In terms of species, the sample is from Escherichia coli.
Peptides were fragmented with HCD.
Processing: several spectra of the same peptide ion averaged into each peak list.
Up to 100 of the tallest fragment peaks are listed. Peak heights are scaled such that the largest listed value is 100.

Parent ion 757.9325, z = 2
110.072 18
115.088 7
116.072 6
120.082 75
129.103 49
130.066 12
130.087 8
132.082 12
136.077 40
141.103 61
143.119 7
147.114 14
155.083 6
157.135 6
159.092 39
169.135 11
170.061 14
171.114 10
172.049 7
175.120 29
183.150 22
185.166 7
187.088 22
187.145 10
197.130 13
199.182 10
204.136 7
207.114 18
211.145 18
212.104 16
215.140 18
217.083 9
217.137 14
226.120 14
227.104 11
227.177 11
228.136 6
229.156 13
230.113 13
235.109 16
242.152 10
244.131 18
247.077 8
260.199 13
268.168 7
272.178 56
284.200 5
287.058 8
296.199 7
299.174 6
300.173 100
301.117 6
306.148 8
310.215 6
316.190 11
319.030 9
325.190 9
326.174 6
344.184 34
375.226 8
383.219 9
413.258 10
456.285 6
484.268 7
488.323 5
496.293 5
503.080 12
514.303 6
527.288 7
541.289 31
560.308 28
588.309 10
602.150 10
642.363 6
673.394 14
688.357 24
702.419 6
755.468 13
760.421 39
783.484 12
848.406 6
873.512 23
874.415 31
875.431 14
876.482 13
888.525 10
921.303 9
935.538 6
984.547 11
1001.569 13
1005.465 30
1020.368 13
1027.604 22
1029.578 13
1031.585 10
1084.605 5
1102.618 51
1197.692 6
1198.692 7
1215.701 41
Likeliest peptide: LWLTQLSLGQDKI
Assignment confidence: secure
Modifications: none
Elemental formula: C70H115N17O20
Theoretical neutral mass: 1513.8504 Da
Share of listed intensity explained: 31%
Backbone bonds with an ion: 9 of 12
Ions assigned:
260.199  y2 +KI
375.226  y3 +D
560.308  y5 +GQ
673.394  y6 +L
760.421  y7 +S
873.512  y8 +L
1001.569  y9 +Q
1102.618  y10 +T
1215.701  y11 +L
300.173  b2 +LW
413.258  b3 +L
514.303  b4 +T
642.363  b5 +Q
984.547  y9-NH3
1084.605  y10-H2O
1197.692  y11-H2O
496.293  b4-H2O
272.178  a2
299.174  internal-LGQ
301.117  internal-GQD
456.285  internal-LTQL
159.092  imm. W
1198.692  y11-H2O M+1